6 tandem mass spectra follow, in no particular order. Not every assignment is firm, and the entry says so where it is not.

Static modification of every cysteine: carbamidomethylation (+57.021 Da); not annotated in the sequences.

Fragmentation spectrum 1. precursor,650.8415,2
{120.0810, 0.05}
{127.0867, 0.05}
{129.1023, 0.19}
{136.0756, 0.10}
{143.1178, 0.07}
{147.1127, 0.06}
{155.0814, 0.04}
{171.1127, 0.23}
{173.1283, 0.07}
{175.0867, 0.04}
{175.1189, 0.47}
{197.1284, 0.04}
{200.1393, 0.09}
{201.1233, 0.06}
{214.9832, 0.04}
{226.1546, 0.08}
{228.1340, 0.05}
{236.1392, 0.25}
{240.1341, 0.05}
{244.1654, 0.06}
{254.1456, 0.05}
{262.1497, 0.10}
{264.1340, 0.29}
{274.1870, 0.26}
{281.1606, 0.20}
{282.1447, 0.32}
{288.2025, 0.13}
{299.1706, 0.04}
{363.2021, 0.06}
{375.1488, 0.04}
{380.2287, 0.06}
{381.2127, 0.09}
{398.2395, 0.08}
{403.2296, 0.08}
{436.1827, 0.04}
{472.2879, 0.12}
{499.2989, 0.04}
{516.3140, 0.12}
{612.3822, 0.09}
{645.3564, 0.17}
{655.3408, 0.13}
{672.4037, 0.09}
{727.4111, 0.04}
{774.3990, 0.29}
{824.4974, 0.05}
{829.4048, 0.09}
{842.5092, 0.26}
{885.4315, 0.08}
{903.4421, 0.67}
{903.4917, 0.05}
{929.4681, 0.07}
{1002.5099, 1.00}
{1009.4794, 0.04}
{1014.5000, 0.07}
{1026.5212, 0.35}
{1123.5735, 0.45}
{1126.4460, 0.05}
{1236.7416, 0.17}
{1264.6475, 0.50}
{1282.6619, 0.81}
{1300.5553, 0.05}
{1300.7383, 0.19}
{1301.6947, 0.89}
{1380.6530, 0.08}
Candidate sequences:
* [+42.0106]-QKVEEEIEVR	likely
* QK[+42.0106]VEEEIEVR	long shot
The peaks do not settle the modification site.
Fragment assignments, assuming the first:
| m/z | ion |
|---|---|
| 175.1189 | y1 |
| 274.1870 | y2 |
| 281.1606 | b2-H2O |
| 282.1447 | b2-NH3 |
| 299.1706 | b2 |
| 380.2287 | b3-H2O |
| 381.2127 | b3-NH3 |
| 398.2395 | b3 |
| 403.2296 | y3 |
| 516.3140 | y4 |
| 645.3564 | y5 |
| 774.3990 | y6 |
| 885.4315 | y7-H2O |
| 903.4421 | y7 |
| 1002.5099 | y8 |
| 1009.4794 | b8-H2O |

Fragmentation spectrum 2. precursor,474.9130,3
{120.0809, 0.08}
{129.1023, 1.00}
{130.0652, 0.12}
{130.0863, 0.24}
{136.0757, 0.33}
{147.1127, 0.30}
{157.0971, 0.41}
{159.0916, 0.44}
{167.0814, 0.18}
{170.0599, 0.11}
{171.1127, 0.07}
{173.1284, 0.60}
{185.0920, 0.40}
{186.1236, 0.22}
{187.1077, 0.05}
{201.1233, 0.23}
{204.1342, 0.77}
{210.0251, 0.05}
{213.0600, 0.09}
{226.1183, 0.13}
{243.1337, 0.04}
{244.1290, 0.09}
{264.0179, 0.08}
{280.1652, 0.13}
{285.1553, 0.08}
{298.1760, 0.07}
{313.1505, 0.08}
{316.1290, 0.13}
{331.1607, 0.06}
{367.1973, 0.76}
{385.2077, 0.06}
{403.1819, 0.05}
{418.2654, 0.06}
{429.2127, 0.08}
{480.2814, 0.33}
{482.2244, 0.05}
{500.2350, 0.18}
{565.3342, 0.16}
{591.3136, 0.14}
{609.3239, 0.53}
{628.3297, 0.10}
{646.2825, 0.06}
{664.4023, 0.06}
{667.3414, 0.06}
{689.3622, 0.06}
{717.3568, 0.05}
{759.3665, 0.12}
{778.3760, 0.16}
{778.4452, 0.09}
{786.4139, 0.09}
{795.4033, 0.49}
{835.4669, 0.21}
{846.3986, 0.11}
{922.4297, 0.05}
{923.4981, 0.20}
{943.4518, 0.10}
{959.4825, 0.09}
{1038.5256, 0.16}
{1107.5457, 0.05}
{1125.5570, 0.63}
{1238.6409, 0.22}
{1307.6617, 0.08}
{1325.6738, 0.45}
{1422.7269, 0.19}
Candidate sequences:
* PSLSDKWEIYGK	near certain
Matched intensity: 84%; Peptide ends: one end was not made by the enzyme; Order not fixed by the main ion series: none
Fragment assignments:
| m/z | ion |
|---|---|
| 129.1023 | y1-H2O |
| 130.0863 | y1-NH3 |
| 136.0757 | immonium Y |
| 147.1127 | y1 |
| 157.0971 | a2 |
| 159.0916 | immonium W |
| 167.0814 | b2-H2O |
| 173.1284 | internal-SL-CO |
| 185.0920 | b2 |
| 186.1236 | y2-H2O |
| 187.1077 | y2-NH3 |
| 201.1233 | internal-SL |
| 204.1342 | y2 |
| 243.1337 | internal-EI |
| 244.1290 | internal-DK |
| 280.1652 | b3-H2O |
| 298.1760 | b3 |
| 313.1505 | internal-SDK-H2O |
| 316.1290 | internal-WE |
| 331.1607 | internal-SDK |
| 367.1973 | y3 |
| 385.2077 | b4 |
| 403.1819 | internal-SLSD |
| 429.2127 | internal-WEI |
| 480.2814 | y4 |
| 482.2244 | b5-H2O |
| 500.2350 | b5 |
| 591.3136 | y5-H2O |
| 609.3239 | y5 |
| 628.3297 | b6 |
| 778.3760 | y6-NH3 |
| 795.4033 | y6 |
| 923.4981 | y7 |
| 943.4518 | b8 |
| 1038.5256 | y8 |
| 1107.5457 | y9-H2O |
| 1125.5570 | y9 |
| 1238.6409 | y10 |
| 1307.6617 | y11-H2O |
| 1325.6738 | y11 |
| 1422.7269 | precursor |

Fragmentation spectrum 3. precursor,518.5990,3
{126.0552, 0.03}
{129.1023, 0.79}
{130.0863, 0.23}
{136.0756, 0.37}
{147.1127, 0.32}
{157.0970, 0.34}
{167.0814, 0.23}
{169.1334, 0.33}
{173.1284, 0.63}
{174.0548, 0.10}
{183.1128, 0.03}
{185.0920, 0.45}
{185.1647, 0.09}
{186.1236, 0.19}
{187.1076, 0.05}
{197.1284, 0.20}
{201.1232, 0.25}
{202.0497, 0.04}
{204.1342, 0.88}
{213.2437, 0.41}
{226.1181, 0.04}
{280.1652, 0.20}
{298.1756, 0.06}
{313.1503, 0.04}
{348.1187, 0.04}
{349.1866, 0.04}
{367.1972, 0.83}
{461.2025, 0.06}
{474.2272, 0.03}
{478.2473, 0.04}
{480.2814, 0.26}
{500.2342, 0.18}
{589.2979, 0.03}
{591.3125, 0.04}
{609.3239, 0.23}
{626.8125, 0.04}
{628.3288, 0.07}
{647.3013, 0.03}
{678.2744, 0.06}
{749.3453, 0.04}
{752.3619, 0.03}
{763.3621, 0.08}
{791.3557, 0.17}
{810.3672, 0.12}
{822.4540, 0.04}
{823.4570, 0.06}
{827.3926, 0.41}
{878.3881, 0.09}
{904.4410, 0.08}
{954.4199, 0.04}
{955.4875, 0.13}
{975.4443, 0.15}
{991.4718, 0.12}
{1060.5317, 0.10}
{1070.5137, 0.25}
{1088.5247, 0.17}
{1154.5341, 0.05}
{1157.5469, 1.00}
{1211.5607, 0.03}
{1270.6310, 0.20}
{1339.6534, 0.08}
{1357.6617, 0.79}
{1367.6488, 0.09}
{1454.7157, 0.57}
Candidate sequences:
* VPSLSDKW[+31.9898]EIYGK	very likely
Matched intensity: 83%; Order not fixed by the main ion series: none
Fragment assignments:
| m/z | ion |
|---|---|
| 129.1023 | y1-H2O |
| 130.0863 | y1-NH3 |
| 136.0756 | immonium Y |
| 147.1127 | y1 |
| 157.0970 | internal-PS-CO |
| 167.0814 | internal-PS-H2O |
| 169.1334 | a2 |
| 173.1284 | internal-SL-CO |
| 183.1128 | internal-SL-H2O |
| 185.0920 | internal-PS |
| 186.1236 | y2-H2O |
| 187.1076 | y2-NH3 |
| 197.1284 | b2 |
| 201.1232 | internal-SL |
| 204.1342 | y2 |
| 280.1652 | internal-PSL-H2O |
| 298.1756 | internal-PSL |
| 348.1187 | internal-W[+31.9898]E |
| 349.1866 | y3-H2O |
| 367.1972 | y3 |
| 461.2025 | internal-W[+31.9898]EI |
| 478.2473 | y7 2+ |
| 480.2814 | y4 |
| 500.2342 | internal-PSLSD |
| 589.2979 | internal-KW[+31.9898]EI |
| 591.3125 | y5-H2O |
| 609.3239 | y5 |
| 626.8125 | y10-H2O 2+ |
| 628.3288 | internal-PSLSDK |
| 810.3672 | y6-NH3 |
| 827.3926 | y6 |
| 955.4875 | y7 |
| 1070.5137 | y8 |
| 1157.5469 | y9 |
| 1270.6310 | y10 |
| 1339.6534 | y11-H2O |
| 1357.6617 | y11 |
| 1454.7157 | y12 |

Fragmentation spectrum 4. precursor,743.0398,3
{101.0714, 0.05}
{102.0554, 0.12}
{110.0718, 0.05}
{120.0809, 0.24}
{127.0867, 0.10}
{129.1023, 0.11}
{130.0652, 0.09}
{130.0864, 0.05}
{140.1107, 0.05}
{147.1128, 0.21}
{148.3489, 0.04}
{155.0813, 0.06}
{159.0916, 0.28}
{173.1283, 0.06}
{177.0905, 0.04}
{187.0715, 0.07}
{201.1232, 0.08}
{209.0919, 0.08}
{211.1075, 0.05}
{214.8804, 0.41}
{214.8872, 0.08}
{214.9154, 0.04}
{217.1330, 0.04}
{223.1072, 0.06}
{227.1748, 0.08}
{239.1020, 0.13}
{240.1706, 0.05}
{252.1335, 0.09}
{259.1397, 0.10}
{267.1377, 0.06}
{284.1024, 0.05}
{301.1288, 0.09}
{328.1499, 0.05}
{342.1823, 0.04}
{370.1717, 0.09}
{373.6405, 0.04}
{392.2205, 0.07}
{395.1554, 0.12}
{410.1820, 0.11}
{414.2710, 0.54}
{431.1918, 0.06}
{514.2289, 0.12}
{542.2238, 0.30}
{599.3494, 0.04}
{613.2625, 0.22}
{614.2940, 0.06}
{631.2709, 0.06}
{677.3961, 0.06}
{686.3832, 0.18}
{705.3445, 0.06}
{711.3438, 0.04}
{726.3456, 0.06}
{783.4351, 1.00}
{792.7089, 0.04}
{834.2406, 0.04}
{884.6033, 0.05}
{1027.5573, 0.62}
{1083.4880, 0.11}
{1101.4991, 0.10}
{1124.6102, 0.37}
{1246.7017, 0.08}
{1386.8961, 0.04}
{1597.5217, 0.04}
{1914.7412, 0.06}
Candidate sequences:
* EPEGFAIWNGPPFPSGQPGIK picked at isotope +2	very likely
Matched intensity: 71%; Order not fixed by the main ion series: E1-A6, I7-G10, P12-F13, G16-Q17, P18-I20
Fragment assignments:
| m/z | ion |
|---|---|
| 101.0714 | immonium Q |
| 102.0554 | a1 |
| 120.0809 | immonium F |
| 127.0867 | internal-GP-CO |
| 129.1023 | y1-H2O |
| 130.0864 | y1-NH3 |
| 147.1128 | y1 |
| 155.0813 | internal-GP |
| 159.0916 | immonium W |
| 187.0715 | internal-EG |
| 209.0919 | b2-H2O |
| 252.1335 | internal-GPP |
| 301.1288 | internal-WN |
| 328.1499 | a3 |
| 342.1823 | internal-PPF |
| 370.1717 | internal-PSGQ |
| 392.2205 | y8 2+ |
| 395.1554 | b4-H2O |
| 414.2710 | y4 |
| 431.1918 | internal-PEGF |
| 542.2238 | b5-H2O |
| 599.3494 | y6 |
| 613.2625 | b6-H2O |
| 614.2940 | internal-PFPSGQ |
| 631.2709 | b6 |
| 686.3832 | y7 |
| 726.3456 | b7-H2O |
| 783.4351 | y8 |
| 1027.5573 | y10 |
| 1083.4880 | b10-H2O |
| 1101.4991 | b10 |
| 1124.6102 | y11 |

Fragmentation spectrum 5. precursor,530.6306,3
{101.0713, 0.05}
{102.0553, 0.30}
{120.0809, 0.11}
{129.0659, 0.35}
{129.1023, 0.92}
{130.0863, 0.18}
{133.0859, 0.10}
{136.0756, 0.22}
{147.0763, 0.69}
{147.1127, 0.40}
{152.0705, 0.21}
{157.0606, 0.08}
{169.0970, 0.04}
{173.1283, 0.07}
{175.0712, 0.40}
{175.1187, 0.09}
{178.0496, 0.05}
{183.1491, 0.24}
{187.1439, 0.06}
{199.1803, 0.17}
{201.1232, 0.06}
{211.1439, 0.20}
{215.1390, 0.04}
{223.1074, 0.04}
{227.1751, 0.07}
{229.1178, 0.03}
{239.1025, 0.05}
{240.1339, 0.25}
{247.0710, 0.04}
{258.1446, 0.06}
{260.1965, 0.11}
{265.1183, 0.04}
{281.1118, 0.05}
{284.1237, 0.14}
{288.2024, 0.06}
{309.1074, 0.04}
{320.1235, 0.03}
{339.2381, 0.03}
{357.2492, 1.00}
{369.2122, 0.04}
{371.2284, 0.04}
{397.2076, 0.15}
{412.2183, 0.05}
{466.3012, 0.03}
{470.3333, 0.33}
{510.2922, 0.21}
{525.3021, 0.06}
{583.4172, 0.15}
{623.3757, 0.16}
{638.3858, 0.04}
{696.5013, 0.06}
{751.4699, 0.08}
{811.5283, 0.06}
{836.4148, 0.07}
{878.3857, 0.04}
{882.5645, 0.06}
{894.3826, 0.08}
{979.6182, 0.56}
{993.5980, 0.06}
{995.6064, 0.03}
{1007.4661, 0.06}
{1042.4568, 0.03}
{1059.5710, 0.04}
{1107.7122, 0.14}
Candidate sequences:
* SSYEKP[+15.9949]ADLIIPIK	long shot
Fragment assignments:
| m/z | ion |
|---|---|
| 102.0553 | immonium E |
| 129.1023 | y1-H2O |
| 130.0863 | y1-NH3 |
| 136.0756 | immonium Y |
| 147.0763 | a2 |
| 147.1127 | y1 |
| 157.0606 | b2-H2O |
| 175.0712 | b2 |
| 183.1491 | internal-IP-CO |
| 199.1803 | internal-LI-CO |
| 201.1232 | internal-DL-CO |
| 211.1439 | internal-IP |
| 227.1751 | internal-LI |
| 229.1178 | internal-DL |
| 240.1339 | internal-EK-H2O |
| 258.1446 | internal-EK |
| 260.1965 | y2 |
| 320.1235 | b3-H2O |
| 339.2381 | y3-H2O |
| 357.2492 | y3 |
| 470.3333 | y4 |
| 583.4172 | y5 |
| 696.5013 | y6 |
| 811.5283 | y7 |
| 882.5645 | y8 |
| 894.3826 | b8 |
| 995.6064 | y9 |
| 1007.4661 | b9 |

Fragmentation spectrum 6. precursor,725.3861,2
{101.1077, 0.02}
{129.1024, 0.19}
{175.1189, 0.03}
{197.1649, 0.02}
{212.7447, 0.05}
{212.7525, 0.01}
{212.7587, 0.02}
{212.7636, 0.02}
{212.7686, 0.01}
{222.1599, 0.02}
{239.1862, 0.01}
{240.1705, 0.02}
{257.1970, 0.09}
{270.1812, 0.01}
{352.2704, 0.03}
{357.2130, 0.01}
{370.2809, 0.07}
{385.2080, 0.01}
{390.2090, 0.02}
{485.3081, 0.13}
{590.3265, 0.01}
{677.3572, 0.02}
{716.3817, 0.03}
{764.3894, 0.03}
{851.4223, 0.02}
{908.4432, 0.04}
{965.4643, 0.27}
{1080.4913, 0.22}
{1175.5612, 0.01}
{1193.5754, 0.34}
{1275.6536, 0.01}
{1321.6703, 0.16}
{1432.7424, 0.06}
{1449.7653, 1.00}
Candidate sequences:
* KKLDGGSSSSLTNR	likely
Fragment assignments:
| m/z | ion |
|---|---|
| 101.1077 | a1 |
| 175.1189 | y1 |
| 239.1862 | b2-H2O |
| 240.1705 | b2-NH3 |
| 257.1970 | b2 |
| 352.2704 | b3-H2O |
| 357.2130 | internal-KLD |
| 370.2809 | b3 |
| 390.2090 | y3 |
| 485.3081 | b4 |
| 590.3265 | y5 |
| 677.3572 | y6 |
| 716.3817 | precursor-H2O 2+ |
| 764.3894 | y7 |
| 851.4223 | y8 |
| 908.4432 | y9 |
| 965.4643 | y10 |
| 1080.4913 | y11 |
| 1175.5612 | y12-H2O |
| 1193.5754 | y12 |
| 1275.6536 | b13 |
| 1321.6703 | y13 |
| 1449.7653 | precursor |

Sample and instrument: In terms of species, the sample is from Nicotiana benthamiana. The enzyme used for digestion was trypsin. Where isotope peaks gave a fragment's charge, it was converted to its singly charged m/z.